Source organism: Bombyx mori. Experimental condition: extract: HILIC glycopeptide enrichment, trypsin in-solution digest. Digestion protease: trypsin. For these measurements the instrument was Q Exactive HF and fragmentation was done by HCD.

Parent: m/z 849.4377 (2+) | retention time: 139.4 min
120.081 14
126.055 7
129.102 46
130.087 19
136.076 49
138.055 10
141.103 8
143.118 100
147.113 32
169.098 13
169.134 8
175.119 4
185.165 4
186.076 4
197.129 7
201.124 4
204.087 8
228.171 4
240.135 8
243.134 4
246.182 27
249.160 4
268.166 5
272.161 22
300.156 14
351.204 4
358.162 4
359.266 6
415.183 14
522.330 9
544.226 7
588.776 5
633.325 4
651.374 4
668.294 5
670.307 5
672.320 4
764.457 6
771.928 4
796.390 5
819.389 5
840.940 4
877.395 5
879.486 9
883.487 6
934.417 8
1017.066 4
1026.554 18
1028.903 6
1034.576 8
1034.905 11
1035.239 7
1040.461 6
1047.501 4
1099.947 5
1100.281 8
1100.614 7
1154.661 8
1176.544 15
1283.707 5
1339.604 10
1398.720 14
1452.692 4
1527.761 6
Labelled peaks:
ion	m/z
F immonium	120.081
y1-H2O	129.102
y1-NH3	130.087
Y immonium	136.076
a1	143.118
y1	147.113
y2-H2O	228.171
int. LE	243.134
y2	246.182
a2	272.161
b2	300.156
int. DLE	358.162
y3	359.266
b3	415.183
y4	522.330
b4	544.226
b9^2+	588.776
y5	651.374
b10^2+	670.307
b5	672.320
y6	764.457
b6	819.389
y7	879.486
b7	934.417
y8	1026.554
b8	1047.501
b9	1176.544
b10	1339.604
y11	1398.720
b11	1452.692
y12	1527.761
What it could be: {"(cam)-LEDEKFDLEYIVK": "likely"}
Neutral mass: 1696.861 Da